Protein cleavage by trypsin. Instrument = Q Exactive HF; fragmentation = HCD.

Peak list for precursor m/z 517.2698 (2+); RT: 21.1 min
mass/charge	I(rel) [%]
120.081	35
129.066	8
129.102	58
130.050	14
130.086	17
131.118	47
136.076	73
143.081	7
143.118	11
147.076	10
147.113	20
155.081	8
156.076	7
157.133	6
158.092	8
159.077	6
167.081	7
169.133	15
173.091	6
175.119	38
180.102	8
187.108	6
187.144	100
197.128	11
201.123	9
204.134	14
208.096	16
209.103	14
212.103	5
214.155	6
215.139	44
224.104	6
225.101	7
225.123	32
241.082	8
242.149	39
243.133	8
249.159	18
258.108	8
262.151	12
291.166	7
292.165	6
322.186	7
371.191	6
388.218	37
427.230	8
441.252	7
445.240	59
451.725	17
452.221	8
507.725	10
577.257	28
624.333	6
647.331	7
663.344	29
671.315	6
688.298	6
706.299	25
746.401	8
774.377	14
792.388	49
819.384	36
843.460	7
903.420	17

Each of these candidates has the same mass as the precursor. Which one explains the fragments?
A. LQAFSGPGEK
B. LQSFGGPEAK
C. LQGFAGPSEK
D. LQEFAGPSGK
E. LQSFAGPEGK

D
Matches among the b and y ions: 3 for A, 3 for B, 3 for C, 9 for D and 4 for E.

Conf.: secure
Fragment matches: 120.081 F immonium, 129.102 y1-H2O, 130.086 y1-NH3, 147.113 y1, 187.108 y2-NH3, 204.134 y2, 214.155 a2, 225.123 b2-NH3, 242.149 b2, 291.166 y3, 371.191 b3, 388.218 y4, 427.230 y5-H2O, 445.240 y5, 451.725 y9-H2O^2, 663.344 y7, 774.377 y8-H2O, 792.388 y8, 903.420 y9-NH3